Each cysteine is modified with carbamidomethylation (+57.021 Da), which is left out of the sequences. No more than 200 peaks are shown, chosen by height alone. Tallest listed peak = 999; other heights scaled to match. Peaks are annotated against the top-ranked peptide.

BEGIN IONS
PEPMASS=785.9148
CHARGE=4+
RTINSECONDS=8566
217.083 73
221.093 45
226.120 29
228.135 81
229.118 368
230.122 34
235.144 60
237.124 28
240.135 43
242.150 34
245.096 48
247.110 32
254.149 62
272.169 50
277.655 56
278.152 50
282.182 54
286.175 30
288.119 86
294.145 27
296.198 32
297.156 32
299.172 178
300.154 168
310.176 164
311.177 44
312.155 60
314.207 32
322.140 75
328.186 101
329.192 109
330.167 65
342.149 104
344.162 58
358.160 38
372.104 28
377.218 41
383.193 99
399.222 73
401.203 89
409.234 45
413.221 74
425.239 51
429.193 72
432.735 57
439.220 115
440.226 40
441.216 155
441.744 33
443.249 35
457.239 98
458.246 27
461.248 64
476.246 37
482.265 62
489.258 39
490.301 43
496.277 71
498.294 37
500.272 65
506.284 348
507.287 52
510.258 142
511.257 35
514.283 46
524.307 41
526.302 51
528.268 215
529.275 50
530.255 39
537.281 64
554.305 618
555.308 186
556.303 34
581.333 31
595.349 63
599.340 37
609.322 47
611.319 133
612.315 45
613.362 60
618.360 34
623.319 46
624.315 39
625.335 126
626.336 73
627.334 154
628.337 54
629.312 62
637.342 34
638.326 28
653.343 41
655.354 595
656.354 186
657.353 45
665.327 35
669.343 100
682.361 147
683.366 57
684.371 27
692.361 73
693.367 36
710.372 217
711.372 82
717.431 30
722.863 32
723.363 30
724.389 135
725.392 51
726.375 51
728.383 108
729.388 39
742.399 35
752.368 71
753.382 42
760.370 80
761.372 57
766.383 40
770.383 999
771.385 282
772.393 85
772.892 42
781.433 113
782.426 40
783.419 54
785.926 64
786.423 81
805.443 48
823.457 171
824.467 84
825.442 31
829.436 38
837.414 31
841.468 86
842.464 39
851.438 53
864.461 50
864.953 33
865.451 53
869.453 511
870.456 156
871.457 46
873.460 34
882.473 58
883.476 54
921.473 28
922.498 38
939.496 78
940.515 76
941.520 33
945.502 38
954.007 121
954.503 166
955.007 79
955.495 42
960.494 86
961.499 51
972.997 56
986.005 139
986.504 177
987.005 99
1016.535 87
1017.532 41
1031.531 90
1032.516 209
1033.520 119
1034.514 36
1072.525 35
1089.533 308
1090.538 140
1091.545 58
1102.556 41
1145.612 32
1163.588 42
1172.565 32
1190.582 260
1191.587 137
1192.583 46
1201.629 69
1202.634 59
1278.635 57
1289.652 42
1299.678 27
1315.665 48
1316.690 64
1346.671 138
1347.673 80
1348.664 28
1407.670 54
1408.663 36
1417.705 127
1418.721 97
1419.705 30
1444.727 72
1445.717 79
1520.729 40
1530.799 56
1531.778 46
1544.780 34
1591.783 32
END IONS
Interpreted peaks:
272.169  y2
329.192  y3
554.305  y5
277.655  y5++
655.354  y6
770.383  y7
869.453  y8
1032.516  y9
1089.533  y10
1190.582  y11
1289.652  y12
1346.671  y13
1417.705  y14
1530.799  y15
986.005  y19++
229.118  b2
328.186  b3
528.268  b5
627.334  b6
728.383  b7
841.468  b8
537.281  y5-NH3
637.342  y6-H2O
638.326  y6-NH3
752.368  y7-H2O
851.438  y8-H2O
1172.565  y11-H2O
665.327  y13-NH3++
954.007  y19-CH4SO++
310.176  b3-H2O
439.220  b4-H2O
510.258  b5-H2O
609.322  b6-H2O
710.372  b7-H2O
823.457  b8-H2O
500.272  a5
599.340  a6
217.083  DT internal
221.093  GY internal
226.120  PQ internal
228.135  AGV internal
242.150  IAG internal
245.096  PM[Oxidation] internal
247.110  M[Oxidation]V internal
296.198  VTI-H2O internal
300.154  VEA internal
312.155  VET-H2O internal
314.207  VTI internal
322.140  TGY internal
330.167  VET internal
342.149  PPM[Oxidation] internal
344.162  PM[Oxidation]V internal
399.222  VVEA internal
401.203  EAVT internal
441.216  PPM[Oxidation]V internal
443.249  TIVE internal
625.335  PPM[Oxidation]VIA internal
230.122  b2 isotope
311.177  b3-H2O isotope
440.226  b4-H2O isotope
511.257  b5-H2O isotope
529.275  b5 isotope
555.308  y5 isotope
626.336  PPM[Oxidation]VIA internal isotope
628.337  b6 isotope
656.354  y6 isotope
657.353  y6 2nd isotope
711.372  b7-H2O isotope
729.388  b7 isotope
771.385  y7 isotope
772.393  y7 2nd isotope
824.467  b8-H2O isotope
870.456  y8 isotope
871.457  y8 2nd isotope
954.503  y19-CH4SO++ isotope
955.007  y19-CH4SO++ 2nd isotope
986.504  y19++ isotope
987.005  y19++ 2nd isotope
1033.520  y9 isotope
1090.538  y10 isotope
1091.545  y10 2nd isotope
1191.587  y11 isotope
1192.583  y11 2nd isotope
1347.673  y13 isotope
Assignment: EVVEAVTIVETPPM[Oxidation]VIAGVTGYVDTPQGPR, probability 0.99
PTMs: oxidation on M14
Elemental formula: C139H226N34O46S
Cleavages seen: 20 of 29
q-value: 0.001
Protein: Large ribosomal subunit protein uL3 (rpl-3, P50880)
Residues: 71-100

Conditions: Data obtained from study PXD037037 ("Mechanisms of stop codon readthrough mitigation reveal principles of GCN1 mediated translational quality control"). Species in the dataset: Caenorhabditis elegans and Homo sapiens. Digestion was done with trypsin. Instrument = Q Exactive HF; fragmentation = HCD.